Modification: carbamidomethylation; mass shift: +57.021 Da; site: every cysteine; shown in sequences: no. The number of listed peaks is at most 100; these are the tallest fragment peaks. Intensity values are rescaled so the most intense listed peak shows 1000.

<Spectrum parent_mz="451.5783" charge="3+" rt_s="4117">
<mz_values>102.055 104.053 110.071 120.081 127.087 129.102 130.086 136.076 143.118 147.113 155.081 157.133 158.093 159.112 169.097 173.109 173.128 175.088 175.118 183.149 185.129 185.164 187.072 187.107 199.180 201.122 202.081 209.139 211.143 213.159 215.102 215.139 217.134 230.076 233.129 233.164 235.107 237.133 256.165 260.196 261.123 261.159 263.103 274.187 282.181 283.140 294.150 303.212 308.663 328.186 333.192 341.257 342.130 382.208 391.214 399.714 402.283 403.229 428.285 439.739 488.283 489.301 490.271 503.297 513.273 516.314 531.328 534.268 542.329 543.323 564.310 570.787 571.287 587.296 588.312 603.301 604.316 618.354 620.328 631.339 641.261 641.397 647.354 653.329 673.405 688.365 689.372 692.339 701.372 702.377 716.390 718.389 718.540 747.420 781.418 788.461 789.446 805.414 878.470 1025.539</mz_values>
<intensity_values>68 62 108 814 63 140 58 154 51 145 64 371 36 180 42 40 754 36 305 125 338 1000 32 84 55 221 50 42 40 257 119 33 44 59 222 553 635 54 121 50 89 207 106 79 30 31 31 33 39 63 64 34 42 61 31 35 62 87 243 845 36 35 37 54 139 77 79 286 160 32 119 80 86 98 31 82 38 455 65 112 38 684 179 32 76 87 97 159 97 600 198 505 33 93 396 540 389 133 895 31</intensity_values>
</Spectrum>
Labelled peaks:
y1 +R 175.12
y2 +K 303.21
y3 +V 402.28
y4 +E 531.33
y5 +S 618.35
y6 +Y 781.42
y6(2+) 391.21
y7 +P 878.47
y7(2+) 439.74
y8 +F 1025.54
y8(2+) 513.27
y9(2+) +D 570.79
b2 +IV 213.16
b3 +D 328.19
y1-17 158.09
y6-18(2+) 382.21
a2 185.16
Imm-E 102.06
Imm-F 120.08
Imm-Y 136.08
y9(2+)+i 571.29
Proposed peptides:
1) IVDFPYSEVKR, 99%
Modifications: none
Elemental formula: C63H97N15O18
Error: -0.4 ppm
Explained intensity: 34%
Bonds covered: 9 of 10
Residues whose order the peaks leave open: I1-V2

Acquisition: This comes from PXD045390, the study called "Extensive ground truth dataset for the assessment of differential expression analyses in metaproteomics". Digestion enzyme: trypsin. The fragmentation method was HCD, and the measurements were made on Orbitrap Exploris 480.